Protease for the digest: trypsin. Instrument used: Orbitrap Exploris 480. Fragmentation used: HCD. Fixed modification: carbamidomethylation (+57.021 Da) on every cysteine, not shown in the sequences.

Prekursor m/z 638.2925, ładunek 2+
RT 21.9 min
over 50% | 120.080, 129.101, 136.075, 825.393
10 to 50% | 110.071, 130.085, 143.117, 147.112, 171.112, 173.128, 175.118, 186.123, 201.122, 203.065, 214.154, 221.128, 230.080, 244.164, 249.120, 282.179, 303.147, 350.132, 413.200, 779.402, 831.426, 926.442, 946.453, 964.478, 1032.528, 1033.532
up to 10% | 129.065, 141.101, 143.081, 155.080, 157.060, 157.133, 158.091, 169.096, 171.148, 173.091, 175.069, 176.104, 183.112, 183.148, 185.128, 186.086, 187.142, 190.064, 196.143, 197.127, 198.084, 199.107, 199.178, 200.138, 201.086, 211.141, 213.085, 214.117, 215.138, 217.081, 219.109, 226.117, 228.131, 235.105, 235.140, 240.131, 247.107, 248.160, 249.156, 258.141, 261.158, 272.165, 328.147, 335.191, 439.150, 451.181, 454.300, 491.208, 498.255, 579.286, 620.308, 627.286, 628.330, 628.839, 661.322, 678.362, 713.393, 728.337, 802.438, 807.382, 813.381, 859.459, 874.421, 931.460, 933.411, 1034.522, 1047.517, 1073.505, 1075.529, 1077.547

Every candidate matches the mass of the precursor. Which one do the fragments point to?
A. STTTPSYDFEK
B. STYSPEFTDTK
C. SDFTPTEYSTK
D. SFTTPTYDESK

(C)
Matched b and y ions stand at 1 for A, 2 for B, 13 for C and 2 for D.

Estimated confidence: 0.99
Assignments: 120.080 immonium F; 136.075 immonium Y; 129.101 y1-18; 825.393 y7; 147.112 y1; 203.065 b2; 130.085 y1-17; 926.442 y8; 350.132 b3; 413.200 y7^2; 728.337 y6; 175.069 a2; 498.255 y4; 335.191 y3; 627.286 y5; 1073.505 y9; 248.160 y2; 451.181 b4; 328.147 internal PTE; 807.382 y7-18; 491.208 internal PTEY